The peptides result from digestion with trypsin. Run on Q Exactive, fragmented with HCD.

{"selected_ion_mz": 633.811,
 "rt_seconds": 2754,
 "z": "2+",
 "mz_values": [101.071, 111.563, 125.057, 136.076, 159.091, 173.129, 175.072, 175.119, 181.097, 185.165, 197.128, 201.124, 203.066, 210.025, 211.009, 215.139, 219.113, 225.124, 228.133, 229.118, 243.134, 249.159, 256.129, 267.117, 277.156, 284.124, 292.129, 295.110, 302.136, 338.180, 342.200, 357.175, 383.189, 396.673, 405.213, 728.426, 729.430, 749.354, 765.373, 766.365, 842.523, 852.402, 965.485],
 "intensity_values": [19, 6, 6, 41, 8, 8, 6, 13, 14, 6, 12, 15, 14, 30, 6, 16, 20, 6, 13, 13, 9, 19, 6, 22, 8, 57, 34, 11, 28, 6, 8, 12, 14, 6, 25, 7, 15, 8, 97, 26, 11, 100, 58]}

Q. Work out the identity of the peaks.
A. 175.12 (y1 +R), 765.37 (y6), 383.19 (y6(2+)), 852.40 (y7 +S), 965.49 (y8 +L), 203.07 (b2 +DS), 302.14 (b3 +V), 284.12 (b3-H2O), 175.07 (a2), 173.13 (internal-LS-CO), 201.12 (internal-LS), 256.13 (internal-SPA), 136.08 (Imm-Y)

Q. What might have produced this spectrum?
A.
1. DSVLSPAC(+57.02)YVR [firm]

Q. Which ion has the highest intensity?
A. m/z 852.402 is labelled y7, which refers to the last 7 residues (SPACYVR), charge 1+.

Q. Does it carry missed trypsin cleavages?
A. None present.

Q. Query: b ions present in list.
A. b2 and b3.

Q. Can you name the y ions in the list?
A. y1, y6, y7 and y8.